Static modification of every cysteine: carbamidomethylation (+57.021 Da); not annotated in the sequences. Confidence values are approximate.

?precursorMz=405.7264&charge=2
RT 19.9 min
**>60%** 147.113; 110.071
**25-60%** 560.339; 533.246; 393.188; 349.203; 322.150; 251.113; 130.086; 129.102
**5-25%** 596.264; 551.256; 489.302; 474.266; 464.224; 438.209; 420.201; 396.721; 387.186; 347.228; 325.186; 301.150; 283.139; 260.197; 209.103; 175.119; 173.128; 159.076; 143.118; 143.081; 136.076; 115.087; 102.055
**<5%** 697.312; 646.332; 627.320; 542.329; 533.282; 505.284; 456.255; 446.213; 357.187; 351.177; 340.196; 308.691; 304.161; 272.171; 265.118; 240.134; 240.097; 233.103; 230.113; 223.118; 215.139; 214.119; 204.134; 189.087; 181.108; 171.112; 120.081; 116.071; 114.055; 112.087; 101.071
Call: YSGRSIK [0.60]; or something else [0.40]
Observed mass: 809.438 Da
Ion assignments: 112.087 R-NH3 immonium, 129.102 y1-H2O, 130.086 y1-NH3, 136.076 Y immonium, 147.113 y1, 260.197 y2, 347.228 y3, 396.721 prec-H2O++, 446.213 b4-H2O, 464.224 b4, 533.246 b5-H2O, 551.256 b5, 646.332 b6-H2O
Another precursor seems to contribute: RAEVNGLAAQGK (3+), giving 204.134 y2, 357.187 b3, 456.255 b4, 474.266 y5, 627.320 b6

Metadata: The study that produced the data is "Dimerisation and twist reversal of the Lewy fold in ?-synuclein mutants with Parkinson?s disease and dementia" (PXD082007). The sample comes from Homo sapiens. Cleavage enzyme: trypsin. Peptide fragmentation: HCD.